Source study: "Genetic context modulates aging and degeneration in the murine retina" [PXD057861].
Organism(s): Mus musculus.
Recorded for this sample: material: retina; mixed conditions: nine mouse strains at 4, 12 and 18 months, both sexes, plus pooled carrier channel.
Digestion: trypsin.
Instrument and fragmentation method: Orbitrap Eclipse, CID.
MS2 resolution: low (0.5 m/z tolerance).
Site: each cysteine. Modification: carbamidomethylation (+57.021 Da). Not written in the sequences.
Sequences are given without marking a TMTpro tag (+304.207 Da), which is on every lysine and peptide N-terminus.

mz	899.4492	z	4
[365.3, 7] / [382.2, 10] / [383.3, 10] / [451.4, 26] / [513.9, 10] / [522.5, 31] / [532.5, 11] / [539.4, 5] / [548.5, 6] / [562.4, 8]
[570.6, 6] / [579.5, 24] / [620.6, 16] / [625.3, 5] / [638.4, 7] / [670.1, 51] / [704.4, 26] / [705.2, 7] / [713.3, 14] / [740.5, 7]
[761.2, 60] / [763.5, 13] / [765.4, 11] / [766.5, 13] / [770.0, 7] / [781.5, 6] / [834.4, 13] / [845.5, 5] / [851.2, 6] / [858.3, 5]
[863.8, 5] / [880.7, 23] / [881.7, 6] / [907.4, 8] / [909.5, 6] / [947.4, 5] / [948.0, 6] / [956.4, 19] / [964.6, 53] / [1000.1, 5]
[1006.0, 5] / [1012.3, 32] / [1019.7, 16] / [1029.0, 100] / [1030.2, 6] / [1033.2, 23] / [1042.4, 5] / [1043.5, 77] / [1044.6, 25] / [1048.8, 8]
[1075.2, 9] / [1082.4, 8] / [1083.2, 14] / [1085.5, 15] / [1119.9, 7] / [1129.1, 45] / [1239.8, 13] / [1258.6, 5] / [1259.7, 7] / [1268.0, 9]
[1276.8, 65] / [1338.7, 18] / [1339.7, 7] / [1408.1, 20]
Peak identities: 451.4 -> y1+ +K | 579.5 -> y2+ +Q | 781.5 -> y3+ +W[Oxidation] | 909.5 -> y5+ +GA | 548.5 -> y6++ +W | 964.6 -> y13++ | 1029.0 -> y14++ +E | 1085.5 -> y15++ +I | 1129.1 -> y16++ +S | 1276.8 -> y19++ +PVV | 539.4 -> b2+ +SF | 638.4 -> b3+ +V | 766.5 -> b4+ +Q | 880.7 -> b5+ +N | 1043.5 -> b6+ +Y | 522.5 -> b6++ | 1239.8 -> b8+ +PV | 1338.7 -> b9+ +V | 670.1 -> b9++ | 1408.1 -> b22++ | 562.4 -> y2-NH3+ | 763.5 -> y3-H2O+ | 620.6 -> b8++ or b3-H2O+ | 881.7 -> b5+ M+1 | 1044.6 -> b6+ M+1 | 1339.7 -> b9+ M+1
Plausible peptides:
1. SFVQNYPVVSIEDPFDQDDWGAW[Oxidation]QK | low, 45%
2. SFVQNYPVVSIEDP[Oxidation]FDQDDWGAWQK | very low, 15%
3. SFVQNYPVVSIEDPFDQDDW[Oxidation]GAWQK | very low, 5%
These differ only in where the modification sits.